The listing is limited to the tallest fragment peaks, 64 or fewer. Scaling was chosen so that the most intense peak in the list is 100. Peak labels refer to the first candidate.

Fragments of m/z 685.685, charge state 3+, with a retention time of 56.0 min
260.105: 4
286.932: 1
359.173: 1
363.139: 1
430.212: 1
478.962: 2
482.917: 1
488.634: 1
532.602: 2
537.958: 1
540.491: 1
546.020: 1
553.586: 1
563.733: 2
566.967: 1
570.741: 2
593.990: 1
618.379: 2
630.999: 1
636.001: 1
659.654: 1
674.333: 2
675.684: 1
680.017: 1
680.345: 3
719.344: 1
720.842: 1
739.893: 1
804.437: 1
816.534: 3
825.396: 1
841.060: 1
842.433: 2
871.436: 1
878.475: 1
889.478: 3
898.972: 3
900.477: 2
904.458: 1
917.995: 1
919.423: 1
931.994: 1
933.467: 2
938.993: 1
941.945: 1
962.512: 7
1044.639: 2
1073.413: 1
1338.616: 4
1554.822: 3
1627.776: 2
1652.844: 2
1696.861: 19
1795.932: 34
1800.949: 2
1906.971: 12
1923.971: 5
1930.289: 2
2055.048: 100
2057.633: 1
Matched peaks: 618.379 (y(6)) | 816.534 (y(8)) | 1554.822 (y(15)) | 1696.861 (y(17)) | 1795.932 (y(18)) | 1923.971 (y(19)) | 962.512 (y(19)²⁺) | 260.105 (b(2)) | 359.173 (b(3)) | 430.212 (b(4)) | 1338.616 (b(13)) | 889.478 (y(18)-H2O²⁺) | 1906.971 (y(19)-NH3) | 680.017 (parent-NH3³⁺) | 2055.048 (parent)
Assignment: MQVAASNALSEVVVTSLGIK, carrying a calcium ion in place of two protons (+37.947 Da) at an undetermined site (40%); or another sequence or form (60%)

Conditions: Organism: Flavobacterium johnsoniae. The sample was digested using trypsin. The mass spectrometer was timsTOF Pro.